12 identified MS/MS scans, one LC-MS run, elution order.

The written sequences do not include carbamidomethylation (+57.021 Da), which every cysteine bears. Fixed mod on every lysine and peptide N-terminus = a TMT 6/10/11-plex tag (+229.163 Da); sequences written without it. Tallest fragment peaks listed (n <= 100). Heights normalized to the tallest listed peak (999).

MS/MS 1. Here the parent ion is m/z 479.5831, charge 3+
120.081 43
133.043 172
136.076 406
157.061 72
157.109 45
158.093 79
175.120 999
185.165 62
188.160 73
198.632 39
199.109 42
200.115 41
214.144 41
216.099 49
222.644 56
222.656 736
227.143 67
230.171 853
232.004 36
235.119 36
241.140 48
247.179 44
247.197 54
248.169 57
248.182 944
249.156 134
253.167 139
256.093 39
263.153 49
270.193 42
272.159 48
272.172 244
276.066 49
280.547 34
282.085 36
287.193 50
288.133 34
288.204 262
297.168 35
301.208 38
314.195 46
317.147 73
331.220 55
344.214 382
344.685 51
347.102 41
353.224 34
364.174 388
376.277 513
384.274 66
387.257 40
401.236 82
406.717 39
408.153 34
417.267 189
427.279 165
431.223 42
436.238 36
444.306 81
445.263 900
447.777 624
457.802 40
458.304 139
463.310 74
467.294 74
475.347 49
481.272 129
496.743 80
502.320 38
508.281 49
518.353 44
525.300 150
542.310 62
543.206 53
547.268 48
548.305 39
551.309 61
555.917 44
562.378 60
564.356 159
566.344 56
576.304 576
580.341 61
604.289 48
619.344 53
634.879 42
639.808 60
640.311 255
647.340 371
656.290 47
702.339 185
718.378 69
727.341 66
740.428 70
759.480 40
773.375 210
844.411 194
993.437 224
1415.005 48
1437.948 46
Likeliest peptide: NTMAACDLRR
Probability correct: 99%
PTMs: only the fixed ones | From protein: Tubulin beta-1 chain (TUBB1, Q9H4B7) | Protein positions: 298-307 | Protein's organism: Homo sapiens
Assigned peaks:
133.043 C(cam) immonium
157.109 y(1)-H2O
158.093 y(1)-NH3
175.120 y(1)
214.144 y(3)-NH3²⁺
222.656 y(3)²⁺
230.171 whole tag
270.193 int LR
276.066 int CD
314.195 y(2)-NH3
331.220 y(2)
344.214 b(1)
347.102 int ACD
417.267 a(2)
427.279 y(3)-NH3
431.223 y(7)²⁺
444.306 y(3)
445.263 b(2)
496.743 y(8)²⁺
542.310 y(4)-NH3
547.268 y(9)²⁺
548.305 a(3)
576.304 b(3)
619.344 a(4)
647.340 b(4)
702.339 y(5)-NH3
718.378 b(5)
773.375 y(6)-NH3
844.411 y(7)-NH3
993.437 b(7)

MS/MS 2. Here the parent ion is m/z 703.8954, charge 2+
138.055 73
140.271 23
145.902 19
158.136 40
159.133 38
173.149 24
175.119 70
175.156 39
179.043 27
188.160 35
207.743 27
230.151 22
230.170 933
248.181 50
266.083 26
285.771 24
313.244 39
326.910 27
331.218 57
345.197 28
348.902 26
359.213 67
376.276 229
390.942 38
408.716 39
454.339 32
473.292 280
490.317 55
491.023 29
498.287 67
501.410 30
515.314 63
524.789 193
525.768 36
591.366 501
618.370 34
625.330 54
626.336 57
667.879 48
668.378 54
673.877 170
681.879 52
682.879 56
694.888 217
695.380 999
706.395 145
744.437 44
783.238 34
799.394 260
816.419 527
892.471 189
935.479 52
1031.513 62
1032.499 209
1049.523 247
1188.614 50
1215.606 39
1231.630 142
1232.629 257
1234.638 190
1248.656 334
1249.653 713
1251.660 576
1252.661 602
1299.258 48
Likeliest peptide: ERWDTNK
Probability correct: 99%
PTMs: only the fixed ones | From protein: Coagulation factor XIII A chain (F13A1, P00488) | Protein positions: 56-62 | Protein's organism: Homo sapiens
Assigned peaks:
230.170 whole tag
331.218 a(1)
359.213 b(1)
376.276 y(1)
408.716 b(4)²⁺
473.292 y(2)-NH3
490.317 y(2)
498.287 b(2)-NH3
515.314 b(2)
524.789 y(6)²⁺
591.366 y(3)
694.888 precursor-H2O²⁺
695.380 precursor-NH3²⁺
706.395 y(4)
799.394 b(4)-NH3
816.419 b(4)
892.471 y(5)
1031.513 b(6)

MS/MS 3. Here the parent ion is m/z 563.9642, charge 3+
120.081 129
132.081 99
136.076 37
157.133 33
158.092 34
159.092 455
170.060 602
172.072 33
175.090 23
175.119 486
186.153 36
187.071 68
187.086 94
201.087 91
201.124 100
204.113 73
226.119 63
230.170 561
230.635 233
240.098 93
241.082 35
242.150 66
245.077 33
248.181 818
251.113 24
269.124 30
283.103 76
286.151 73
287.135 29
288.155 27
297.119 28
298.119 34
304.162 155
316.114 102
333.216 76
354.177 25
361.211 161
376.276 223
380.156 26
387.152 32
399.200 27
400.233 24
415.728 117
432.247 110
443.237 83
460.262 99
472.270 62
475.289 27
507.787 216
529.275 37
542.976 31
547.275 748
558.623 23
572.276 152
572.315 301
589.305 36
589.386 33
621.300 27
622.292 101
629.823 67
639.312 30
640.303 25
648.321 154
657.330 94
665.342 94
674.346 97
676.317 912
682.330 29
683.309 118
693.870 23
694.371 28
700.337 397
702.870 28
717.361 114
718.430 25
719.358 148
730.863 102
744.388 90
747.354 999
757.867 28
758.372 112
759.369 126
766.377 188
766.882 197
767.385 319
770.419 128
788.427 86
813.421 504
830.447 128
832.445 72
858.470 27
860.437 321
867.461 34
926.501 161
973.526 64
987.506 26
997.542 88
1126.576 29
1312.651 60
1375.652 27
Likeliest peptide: MADEAILQERER
Probability correct: 99%
PTMs: only the fixed ones | From protein: Nuclear receptor coactivator 5 (NCOA5, Q9HCD5) | Protein positions: 316-327 | Protein's organism: Homo sapiens
Assigned peaks:
158.092 y(1)-NH3
175.119 y(1)
187.071 int AD
201.087 int EA
230.170 whole tag
230.635 y(3)²⁺
242.150 int LQ
245.077 int DE
286.151 y(2)-H2O
287.135 y(2)-NH3
304.162 y(2)
316.114 int ADE
333.216 a(1)
361.211 b(1)
387.152 int ADEA
415.728 y(6)²⁺
432.247 b(2)
443.237 y(3)-NH3
460.262 y(3)
472.270 y(7)²⁺
507.787 y(8)²⁺
547.275 b(3)
572.276 y(4)-NH3
572.315 y(9)²⁺
589.305 y(4)
629.823 y(10)²⁺
648.321 a(4)
665.342 y(11)²⁺
676.317 b(4)
693.870 b(10)²⁺
694.371 b(10)²⁺ 13C
700.337 y(5)-NH3
717.361 y(5)
719.358 a(5)
747.354 b(5)
813.421 y(6)-NH3
830.447 y(6)
832.445 a(6)
860.437 b(6)
926.501 y(7)-NH3
973.526 b(7)
997.542 y(8)-NH3
1126.576 y(9)-NH3
1312.651 y(11)-NH3

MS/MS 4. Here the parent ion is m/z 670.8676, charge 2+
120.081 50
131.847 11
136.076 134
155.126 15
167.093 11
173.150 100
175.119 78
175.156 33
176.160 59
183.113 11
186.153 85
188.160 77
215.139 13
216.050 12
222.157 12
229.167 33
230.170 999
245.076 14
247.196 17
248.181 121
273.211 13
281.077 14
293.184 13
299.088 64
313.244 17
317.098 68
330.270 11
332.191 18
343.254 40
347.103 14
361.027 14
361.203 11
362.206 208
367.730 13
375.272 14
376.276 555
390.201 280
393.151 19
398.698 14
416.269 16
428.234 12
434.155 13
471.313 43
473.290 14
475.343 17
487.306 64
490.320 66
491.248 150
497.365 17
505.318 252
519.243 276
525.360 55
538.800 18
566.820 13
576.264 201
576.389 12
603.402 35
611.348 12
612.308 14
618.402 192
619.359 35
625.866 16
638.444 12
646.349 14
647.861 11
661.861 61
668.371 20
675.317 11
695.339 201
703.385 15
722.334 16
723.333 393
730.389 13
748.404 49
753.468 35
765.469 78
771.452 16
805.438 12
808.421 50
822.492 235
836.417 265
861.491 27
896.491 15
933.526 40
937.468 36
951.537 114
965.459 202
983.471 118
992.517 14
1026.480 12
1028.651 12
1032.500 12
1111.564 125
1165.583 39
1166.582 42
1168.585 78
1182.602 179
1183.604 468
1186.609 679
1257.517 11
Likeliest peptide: CEGFLEK
Probability correct: 99%
PTMs: only the fixed ones
Assigned peaks:
120.081 F immonium
230.170 whole tag
362.206 a(1)
376.276 y(1)
390.201 b(1)
487.306 y(2)-H2O
491.248 a(2)
505.318 y(2)
519.243 b(2)
576.264 b(3)
618.402 y(3)
661.861 precursor-H2O²⁺
695.339 a(4)
723.333 b(4)
765.469 y(4)
808.421 a(5)
822.492 y(5)
836.417 b(5)
933.526 y(6)-H2O
937.468 a(6)
951.537 y(6)
965.459 b(6)

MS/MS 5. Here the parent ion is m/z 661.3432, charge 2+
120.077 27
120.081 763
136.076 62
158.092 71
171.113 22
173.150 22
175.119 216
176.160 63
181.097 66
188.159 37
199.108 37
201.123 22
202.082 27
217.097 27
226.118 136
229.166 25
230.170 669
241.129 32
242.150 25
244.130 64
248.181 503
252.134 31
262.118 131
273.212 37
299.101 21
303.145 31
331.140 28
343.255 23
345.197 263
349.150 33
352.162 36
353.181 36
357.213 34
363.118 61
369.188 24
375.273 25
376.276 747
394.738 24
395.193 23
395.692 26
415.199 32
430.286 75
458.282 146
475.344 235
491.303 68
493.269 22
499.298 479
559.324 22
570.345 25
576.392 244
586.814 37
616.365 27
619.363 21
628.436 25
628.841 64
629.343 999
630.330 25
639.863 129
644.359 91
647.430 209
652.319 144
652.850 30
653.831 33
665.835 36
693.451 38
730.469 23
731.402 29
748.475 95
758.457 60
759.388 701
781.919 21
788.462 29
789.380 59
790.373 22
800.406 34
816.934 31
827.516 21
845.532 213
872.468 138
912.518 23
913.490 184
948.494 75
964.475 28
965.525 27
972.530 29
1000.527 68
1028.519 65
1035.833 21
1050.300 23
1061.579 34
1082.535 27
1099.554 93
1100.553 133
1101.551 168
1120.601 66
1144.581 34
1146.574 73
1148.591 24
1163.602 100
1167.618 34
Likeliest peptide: DIWDIQM(ox)R
Probability correct: 99%
PTMs: oxidation on M7 | From protein: Guanylate-binding protein 2 (GBP2, P32456) | Protein positions: 573-580 | Protein's organism: Homo sapiens
Assigned peaks:
158.092 y(1)-NH3
175.119 y(1)
230.170 whole tag
345.197 b(1)
430.286 a(2)
458.282 b(2)
499.298 y(4)-CH4SO
616.365 a(3)
629.343 precursor-CH4SO²⁺
644.359 b(3)
759.388 b(4)
800.406 y(6)-CH4SO
872.468 b(5)
913.490 y(7)-CH4SO
972.530 a(6)
1000.527 b(6)

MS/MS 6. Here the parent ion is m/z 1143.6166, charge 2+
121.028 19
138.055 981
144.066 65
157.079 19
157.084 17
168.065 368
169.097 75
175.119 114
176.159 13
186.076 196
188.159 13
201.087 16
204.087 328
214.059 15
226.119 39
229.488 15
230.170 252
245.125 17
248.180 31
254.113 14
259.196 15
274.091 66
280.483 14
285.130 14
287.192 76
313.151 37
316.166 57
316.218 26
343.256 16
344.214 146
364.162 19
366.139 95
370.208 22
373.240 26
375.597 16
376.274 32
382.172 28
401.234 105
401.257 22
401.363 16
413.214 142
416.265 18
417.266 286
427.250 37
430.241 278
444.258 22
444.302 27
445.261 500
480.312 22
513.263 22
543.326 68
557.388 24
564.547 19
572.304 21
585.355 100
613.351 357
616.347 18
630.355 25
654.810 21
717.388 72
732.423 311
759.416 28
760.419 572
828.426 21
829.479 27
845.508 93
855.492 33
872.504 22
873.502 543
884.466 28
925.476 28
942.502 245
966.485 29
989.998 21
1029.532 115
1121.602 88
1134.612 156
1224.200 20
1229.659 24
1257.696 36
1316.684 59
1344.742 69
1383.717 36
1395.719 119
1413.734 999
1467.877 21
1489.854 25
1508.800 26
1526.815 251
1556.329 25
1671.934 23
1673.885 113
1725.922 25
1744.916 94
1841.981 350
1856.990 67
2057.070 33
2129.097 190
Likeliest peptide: GGTPAFLPSSLSPQSSLPASR
Probability correct: 99%
PTMs: only the fixed ones | From protein: PDZ and LIM domain protein 2 (PDLIM2, Q96JY6) | Protein positions: 255-275 | Protein's organism: Homo sapiens
Assigned peaks:
169.097 int PA
175.119 y(1)
226.119 int PQ
230.170 whole tag
245.125 y(2)-NH3
259.196 a(1)
287.192 b(1)
313.151 int SPQ
316.166 int PAF
316.218 a(2)
344.214 b(2)
413.214 y(4)-NH3
417.266 a(3)
427.250 b(3)-H2O
430.241 y(4)
445.261 b(3)
513.263 int PQSSL
543.326 y(5)
585.355 a(5)
613.351 b(5)
630.355 y(6)
717.388 y(7)
732.423 a(6)
760.419 b(6)
828.426 y(8)-NH3
845.508 a(7)
855.492 b(7)-H2O
873.502 b(7)
925.476 y(9)-NH3
942.502 y(9)
1029.532 y(10)
1134.612 precursor-H2O²⁺
1229.659 y(12)
1257.696 b(11)
1316.684 y(13)
1344.742 b(12)
1395.719 y(14)-H2O
1413.734 y(14)
1508.800 y(15)-H2O
1526.815 y(15)
1673.885 y(16)
1744.916 y(17)
1841.981 y(18)
1856.990 b(17)

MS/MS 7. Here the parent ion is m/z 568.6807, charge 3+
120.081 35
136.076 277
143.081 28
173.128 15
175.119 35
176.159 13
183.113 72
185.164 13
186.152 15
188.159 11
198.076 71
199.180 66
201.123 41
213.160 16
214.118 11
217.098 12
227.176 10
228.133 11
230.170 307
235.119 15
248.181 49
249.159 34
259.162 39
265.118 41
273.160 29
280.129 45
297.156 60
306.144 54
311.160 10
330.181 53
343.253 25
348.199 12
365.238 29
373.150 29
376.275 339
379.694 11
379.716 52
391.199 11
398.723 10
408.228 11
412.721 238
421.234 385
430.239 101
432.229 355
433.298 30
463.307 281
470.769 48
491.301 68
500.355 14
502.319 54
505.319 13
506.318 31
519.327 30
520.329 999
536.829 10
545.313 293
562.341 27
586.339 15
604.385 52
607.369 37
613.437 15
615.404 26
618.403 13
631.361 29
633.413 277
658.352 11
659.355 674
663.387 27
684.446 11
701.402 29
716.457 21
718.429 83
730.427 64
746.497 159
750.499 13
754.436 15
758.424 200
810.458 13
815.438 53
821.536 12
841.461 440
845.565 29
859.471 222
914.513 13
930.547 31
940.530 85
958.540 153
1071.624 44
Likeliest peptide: SDINVTVLIGSK
Probability correct: 99%
PTMs: only the fixed ones | From protein: RAD50-interacting protein 1 (RINT1, Q6NUQ1) | Protein positions: 30-41 | Protein's organism: Homo sapiens
Assigned peaks:
173.128 int VT-CO
183.113 int VT-H2O
185.164 int VL-CO
199.180 int LI-CO
201.123 int VT
213.160 int VL
214.118 int NV
227.176 int LI
228.133 int IN
230.170 whole tag
365.238 y(5)-NH3²⁺
376.275 y(1)
432.229 b(2)
463.307 y(2)
502.319 y(3)-H2O
520.329 y(3)
545.313 b(3)
615.404 y(4)-H2O
631.361 a(4)
633.413 y(4)
659.355 b(4)
730.427 a(5)
746.497 y(5)
758.424 b(5)
841.461 b(6)-H2O
845.565 y(6)
859.471 b(6)
930.547 a(7)
940.530 b(7)-H2O
958.540 b(7)
1071.624 b(8)

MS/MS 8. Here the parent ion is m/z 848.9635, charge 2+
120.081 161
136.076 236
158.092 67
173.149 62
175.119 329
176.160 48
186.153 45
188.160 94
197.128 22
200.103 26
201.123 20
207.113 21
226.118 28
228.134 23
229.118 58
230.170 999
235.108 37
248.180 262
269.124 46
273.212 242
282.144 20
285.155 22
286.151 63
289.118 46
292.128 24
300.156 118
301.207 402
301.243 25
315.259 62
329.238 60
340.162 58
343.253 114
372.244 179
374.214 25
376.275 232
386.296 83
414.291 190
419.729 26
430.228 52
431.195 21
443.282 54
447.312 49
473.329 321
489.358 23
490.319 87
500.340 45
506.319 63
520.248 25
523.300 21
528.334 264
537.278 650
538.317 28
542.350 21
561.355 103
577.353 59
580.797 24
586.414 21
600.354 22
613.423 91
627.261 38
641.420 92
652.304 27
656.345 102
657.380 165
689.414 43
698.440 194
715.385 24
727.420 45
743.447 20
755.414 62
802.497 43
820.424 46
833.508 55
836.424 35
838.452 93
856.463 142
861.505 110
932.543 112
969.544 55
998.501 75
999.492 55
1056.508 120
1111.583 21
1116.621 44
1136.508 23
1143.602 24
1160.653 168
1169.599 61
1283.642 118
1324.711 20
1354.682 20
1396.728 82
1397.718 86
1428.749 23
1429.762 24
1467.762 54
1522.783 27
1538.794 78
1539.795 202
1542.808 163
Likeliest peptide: ALNLGYALDYAQR
Probability correct: 99%
PTMs: only the fixed ones | From protein: Collagen alpha-3(VI) chain (COL6A3, P12111) | Protein positions: 913-925 | Protein's organism: Homo sapiens
Assigned peaks:
136.076 Y immonium
158.092 y(1)-NH3
175.119 y(1)
230.170 whole tag
273.212 a(1)
285.155 int NLG
286.151 y(2)-NH3
292.128 int GYA
300.156 int ALD
301.207 b(1)
374.214 y(3)
386.296 a(2)
414.291 b(2)
500.340 a(3)
520.248 y(4)-NH3
528.334 b(3)
537.278 y(4)
613.423 a(4)
641.420 b(4)
652.304 y(5)
698.440 b(5)
833.508 a(6)
836.424 y(7)
861.505 b(6)
932.543 b(7)
999.492 y(8)
1056.508 y(9)
1160.653 b(9)
1169.599 y(10)
1283.642 y(11)
1396.728 y(12)

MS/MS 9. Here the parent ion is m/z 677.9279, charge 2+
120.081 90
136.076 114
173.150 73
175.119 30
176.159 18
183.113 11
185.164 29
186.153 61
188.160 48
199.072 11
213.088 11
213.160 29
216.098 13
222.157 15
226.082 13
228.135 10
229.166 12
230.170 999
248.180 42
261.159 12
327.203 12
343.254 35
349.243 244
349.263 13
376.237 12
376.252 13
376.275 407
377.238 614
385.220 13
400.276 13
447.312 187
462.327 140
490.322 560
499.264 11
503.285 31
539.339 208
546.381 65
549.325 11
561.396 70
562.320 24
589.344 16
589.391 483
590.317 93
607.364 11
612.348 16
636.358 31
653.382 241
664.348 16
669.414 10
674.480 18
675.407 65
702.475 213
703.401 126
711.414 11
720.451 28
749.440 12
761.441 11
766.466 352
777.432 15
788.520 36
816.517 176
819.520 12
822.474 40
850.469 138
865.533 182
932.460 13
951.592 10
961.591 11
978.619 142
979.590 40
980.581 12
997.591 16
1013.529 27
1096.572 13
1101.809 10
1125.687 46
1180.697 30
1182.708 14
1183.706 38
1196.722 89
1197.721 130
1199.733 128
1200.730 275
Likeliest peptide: FLVLNYK
Probability correct: 99%
PTMs: only the fixed ones | From protein: Prostaglandin reductase 2 (PTGR2, Q8N8N7) | Protein positions: 287-293 | Protein's organism: Homo sapiens
Assigned peaks:
120.081 F immonium
136.076 Y immonium
185.164 int LV-CO
213.160 int LV
228.135 int LN
230.170 whole tag
327.203 int VLN
349.243 a(1)
376.275 y(1)
377.238 b(1)
462.327 a(2)
490.322 b(2)
539.339 y(2)
561.396 a(3)
589.391 b(3)
636.358 y(3)-NH3
653.382 y(3)
669.414 precursor-NH3²⁺
674.480 a(4)
702.475 b(4)
749.440 y(4)-NH3
766.466 y(4)
788.520 a(5)
816.517 b(5)
865.533 y(5)
961.591 y(6)-NH3
978.619 y(6)
Probable co-eluting peptide: LCSLFYTNEEVAK (3+, m/z 678.03): y(2) 447.312, b(2) 503.285, y(3) 546.381, b(3) 590.317, b(4) 703.401, b(5) 850.469, b(6) 1013.529

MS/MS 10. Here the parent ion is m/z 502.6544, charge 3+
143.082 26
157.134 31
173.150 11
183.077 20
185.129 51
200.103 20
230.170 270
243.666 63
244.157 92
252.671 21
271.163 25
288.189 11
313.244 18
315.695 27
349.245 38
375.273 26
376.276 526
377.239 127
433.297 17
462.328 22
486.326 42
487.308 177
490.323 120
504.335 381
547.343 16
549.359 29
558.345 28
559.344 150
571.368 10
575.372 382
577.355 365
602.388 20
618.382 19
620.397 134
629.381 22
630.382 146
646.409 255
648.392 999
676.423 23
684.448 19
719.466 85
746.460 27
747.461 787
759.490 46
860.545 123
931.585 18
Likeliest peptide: FLSAVLAAQK
Probability correct: 99%
PTMs: only the fixed ones | From protein: Inositol polyphosphate 5-phosphatase OCRL (OCRL, Q01968) | Protein positions: 107-116 | Protein's organism: Homo sapiens
Assigned peaks:
143.082 int AA
157.134 int LA-CO
185.129 int LA
200.103 int AQ
230.170 whole tag
244.157 y(2)-NH3²⁺
252.671 y(2)²⁺
288.189 y(3)²⁺
349.245 a(1)
376.276 y(1)
377.239 b(1)
462.328 a(2)
486.326 y(2)-H2O
487.308 y(2)-NH3
490.323 b(2)
504.335 y(2)
549.359 a(3)
558.345 y(3)-NH3
559.344 b(3)-H2O
575.372 y(3)
577.355 b(3)
620.397 a(4)
629.381 y(4)-NH3
630.382 b(4)-H2O
646.409 y(4)
648.392 b(4)
719.466 a(5)
747.461 b(5)
759.490 y(5)
860.545 b(6)
931.585 b(7)

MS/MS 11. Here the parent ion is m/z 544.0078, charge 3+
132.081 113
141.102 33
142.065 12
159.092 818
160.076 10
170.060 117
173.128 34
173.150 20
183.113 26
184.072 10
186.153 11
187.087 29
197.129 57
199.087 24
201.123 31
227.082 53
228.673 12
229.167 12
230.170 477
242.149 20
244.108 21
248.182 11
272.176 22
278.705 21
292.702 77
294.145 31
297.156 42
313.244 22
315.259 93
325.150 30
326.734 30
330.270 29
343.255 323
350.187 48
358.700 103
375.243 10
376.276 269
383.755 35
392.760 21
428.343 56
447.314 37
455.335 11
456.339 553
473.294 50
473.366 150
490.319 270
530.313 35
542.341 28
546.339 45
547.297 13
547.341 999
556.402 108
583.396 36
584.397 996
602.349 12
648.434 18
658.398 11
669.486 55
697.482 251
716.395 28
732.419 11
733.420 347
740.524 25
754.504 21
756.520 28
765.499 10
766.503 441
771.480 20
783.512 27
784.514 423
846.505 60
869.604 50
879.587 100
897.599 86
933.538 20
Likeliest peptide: LLQISLWGNK
Probability correct: 99%
PTMs: only the fixed ones | From protein: Damage-control phosphatase ARMT1 (ARMT1, Q9H993) | Protein positions: 184-193 | Protein's organism: Homo sapiens
Assigned peaks:
159.092 W immonium
173.128 int IS-CO
183.113 int IS-H2O
201.123 int IS
230.170 whole tag
242.149 int LQ
244.108 int WG
315.259 a(1)
343.255 b(1)
358.700 y(4)-NH3²⁺
376.276 y(1)
428.343 a(2)
456.339 b(2)
473.294 y(2)-NH3
490.319 y(2)
530.313 y(3)-NH3
547.341 y(3)
556.402 a(3)
584.397 b(3)
669.486 a(4)
697.482 b(4)
716.395 y(4)-NH3
733.420 y(4)
756.520 a(5)
766.503 b(5)-H2O
784.514 b(5)
846.505 y(5)
869.604 a(6)
879.587 b(6)-H2O
897.599 b(6)
933.538 y(6)

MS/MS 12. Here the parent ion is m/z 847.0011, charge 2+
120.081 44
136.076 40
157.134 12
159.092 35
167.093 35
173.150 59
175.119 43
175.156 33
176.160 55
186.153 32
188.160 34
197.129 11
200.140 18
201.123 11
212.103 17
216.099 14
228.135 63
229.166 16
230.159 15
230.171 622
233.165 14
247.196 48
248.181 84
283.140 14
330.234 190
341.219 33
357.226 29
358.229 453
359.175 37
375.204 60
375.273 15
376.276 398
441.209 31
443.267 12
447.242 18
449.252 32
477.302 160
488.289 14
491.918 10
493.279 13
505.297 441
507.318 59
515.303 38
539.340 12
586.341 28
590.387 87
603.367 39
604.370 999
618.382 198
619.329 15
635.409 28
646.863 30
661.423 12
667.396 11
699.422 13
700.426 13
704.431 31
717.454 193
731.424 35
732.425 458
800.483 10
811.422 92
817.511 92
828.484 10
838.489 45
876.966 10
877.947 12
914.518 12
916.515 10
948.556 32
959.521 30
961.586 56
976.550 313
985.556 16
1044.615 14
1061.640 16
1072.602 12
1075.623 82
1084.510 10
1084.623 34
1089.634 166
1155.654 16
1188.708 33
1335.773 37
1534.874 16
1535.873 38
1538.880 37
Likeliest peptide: QFINLMLPMK
Probability correct: 99%
PTMs: only the fixed ones | From protein: DNA-dependent protein kinase catalytic subunit (PRKDC, P78527) | Protein positions: 3966-3975 | Protein's organism: Homo sapiens
Assigned peaks:
120.081 F immonium
200.140 int IN-CO
228.135 int IN
230.171 whole tag
330.234 a(1)
341.219 int INL
358.229 b(1)
359.175 int NLM
375.204 int FIN
376.276 y(1)
477.302 a(2)
488.289 int FINL
505.297 b(2)
507.318 y(2)
586.341 y(8)-NH3²⁺
590.387 a(3)
604.370 y(3)
618.382 b(3)
700.426 y(4)-NH3
704.431 a(4)
717.454 y(4)
732.425 b(4)
828.484 b(5)-NH3
838.489 precursor-NH3²⁺
948.556 a(6)
959.521 b(6)-NH3
961.586 y(6)
976.550 b(6)
1061.640 a(7)
1072.602 b(7)-NH3
1075.623 y(7)
1089.634 b(7)
1188.708 y(8)
1335.773 y(9)

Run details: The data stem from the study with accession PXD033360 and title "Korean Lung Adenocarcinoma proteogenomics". The sample material stems from Homo sapiens. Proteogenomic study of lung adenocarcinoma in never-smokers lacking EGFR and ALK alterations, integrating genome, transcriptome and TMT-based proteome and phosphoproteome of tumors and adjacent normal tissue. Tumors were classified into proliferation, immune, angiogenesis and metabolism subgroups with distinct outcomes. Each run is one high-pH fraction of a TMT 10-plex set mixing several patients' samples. Sample details: material: lung tissue; clinical group: never-smoker lung adenocarcinoma without EGFR or ALK alteration; extract: tryptic peptides, high-pH reversed-phase fraction, global proteome; fraction: 10. Proteolysis was carried out with trypsin. Fragmentation was carried out by HCD, with Q Exactive as the instrument.